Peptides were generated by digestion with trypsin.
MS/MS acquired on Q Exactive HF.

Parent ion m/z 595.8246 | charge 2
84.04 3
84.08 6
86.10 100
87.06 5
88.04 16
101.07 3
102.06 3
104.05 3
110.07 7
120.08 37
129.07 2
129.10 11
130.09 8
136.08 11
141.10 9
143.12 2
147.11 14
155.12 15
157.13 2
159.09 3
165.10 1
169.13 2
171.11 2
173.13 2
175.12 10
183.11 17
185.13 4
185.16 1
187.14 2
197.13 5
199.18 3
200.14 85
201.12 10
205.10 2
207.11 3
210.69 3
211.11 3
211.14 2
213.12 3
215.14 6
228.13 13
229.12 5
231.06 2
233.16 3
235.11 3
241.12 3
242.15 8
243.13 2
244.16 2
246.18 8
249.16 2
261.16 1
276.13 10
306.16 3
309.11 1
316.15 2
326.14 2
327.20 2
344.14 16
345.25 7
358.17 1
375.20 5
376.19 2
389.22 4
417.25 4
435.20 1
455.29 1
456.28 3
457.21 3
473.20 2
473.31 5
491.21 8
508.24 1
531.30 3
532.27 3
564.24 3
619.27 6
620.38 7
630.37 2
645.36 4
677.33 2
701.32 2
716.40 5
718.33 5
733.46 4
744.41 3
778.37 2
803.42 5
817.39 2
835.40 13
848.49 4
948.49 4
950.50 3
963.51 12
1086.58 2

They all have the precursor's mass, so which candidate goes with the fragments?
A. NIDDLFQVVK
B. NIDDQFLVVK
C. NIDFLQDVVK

A. Ion matches (b and y): 10 for A, 7 for B and 6 for C.

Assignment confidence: almost certain
Assignments: 84.04 imm(Q-NH3) | 84.08 imm(K-NH3) | 86.10 imm(L/I) | 87.06 a1+ | 88.04 imm(D) | 101.07 imm(Q) | 120.08 imm(F) | 129.10 y1-H2O+ | 130.09 y1-NH3+ | 147.11 y1+ | 200.14 a2+ | 201.12 ID-CO internal | 211.11 b2-NH3+ | 228.13 b2+ | 229.12 ID internal | 231.06 DD internal | 233.16 LF-CO internal | 246.18 y2+ | 261.16 LF internal | 276.13 FQ internal | 326.14 b3-NH3+ | 327.20 QVV internal | 344.14 IDD internal | 345.25 y3+ | 375.20 FQV internal | 389.22 LFQ internal | 455.29 y4-H2O+ | 456.28 y4-NH3+ | 473.31 y4+ | 491.21 DDLF internal | 620.38 y5+ | 718.33 b6+ | 733.46 y6+ | 848.49 y7+ | 963.51 y8+